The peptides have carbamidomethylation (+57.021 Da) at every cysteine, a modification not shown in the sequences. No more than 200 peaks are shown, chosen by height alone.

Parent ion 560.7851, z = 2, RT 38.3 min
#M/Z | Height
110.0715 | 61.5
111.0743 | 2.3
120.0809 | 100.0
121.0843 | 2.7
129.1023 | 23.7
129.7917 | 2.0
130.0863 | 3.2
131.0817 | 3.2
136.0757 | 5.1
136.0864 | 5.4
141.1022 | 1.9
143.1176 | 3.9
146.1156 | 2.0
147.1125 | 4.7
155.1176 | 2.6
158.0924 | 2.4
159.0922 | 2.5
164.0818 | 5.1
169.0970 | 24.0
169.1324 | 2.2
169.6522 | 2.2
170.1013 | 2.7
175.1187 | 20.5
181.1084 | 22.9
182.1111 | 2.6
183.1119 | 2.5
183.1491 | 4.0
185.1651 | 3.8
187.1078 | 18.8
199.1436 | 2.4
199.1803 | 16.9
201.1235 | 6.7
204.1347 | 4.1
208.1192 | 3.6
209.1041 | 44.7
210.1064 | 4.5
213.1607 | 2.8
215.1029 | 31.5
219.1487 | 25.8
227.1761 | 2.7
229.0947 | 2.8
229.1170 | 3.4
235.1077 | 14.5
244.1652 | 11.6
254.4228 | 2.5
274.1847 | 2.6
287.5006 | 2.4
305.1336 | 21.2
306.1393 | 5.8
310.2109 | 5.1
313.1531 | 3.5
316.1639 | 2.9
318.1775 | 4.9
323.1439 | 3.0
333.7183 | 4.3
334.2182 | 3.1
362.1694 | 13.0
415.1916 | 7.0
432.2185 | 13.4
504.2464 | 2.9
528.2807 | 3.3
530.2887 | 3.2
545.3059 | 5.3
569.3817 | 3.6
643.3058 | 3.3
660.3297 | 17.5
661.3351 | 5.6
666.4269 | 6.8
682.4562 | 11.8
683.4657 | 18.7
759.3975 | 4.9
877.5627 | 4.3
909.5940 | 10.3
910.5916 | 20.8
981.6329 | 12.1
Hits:
1. VDFVDLNNGK	99%
Modifications: none; Chemical formula: C49H77N13O17; Theoretical neutral mass: 1119.5560 Da; Intensity explained: 36%; Cleavages seen: 8 of 9; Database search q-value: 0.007; Measured neutral mass: 1119.556 Da
Peak identities: Imm-F at 120.0809 | Imm-F iso1 at 121.0843 | y1-H2O at 129.1023 | y1-NH3 at 130.0863 | y1 at 147.1125 | a2 at 187.1078 | y2 at 204.1347 | b2 at 215.1029 | y3 at 318.1775 | b3 at 362.1694 | y4-NH3 at 415.1916 | y4 at 432.2185 | y5-NH3 at 528.2807 | y5 at 545.3059 | y6-NH3 at 643.3058 | y6 at 660.3297 | y6 iso1 at 661.3351 | y7 at 759.3975

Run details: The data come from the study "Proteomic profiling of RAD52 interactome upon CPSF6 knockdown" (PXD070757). Taxon: Homo sapiens. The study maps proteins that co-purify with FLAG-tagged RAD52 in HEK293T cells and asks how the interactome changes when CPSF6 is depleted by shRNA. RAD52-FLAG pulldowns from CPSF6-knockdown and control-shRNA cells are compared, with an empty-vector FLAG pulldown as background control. The protein sample was treated with trypsin for digestion. Setup: Q Exactive, HCD.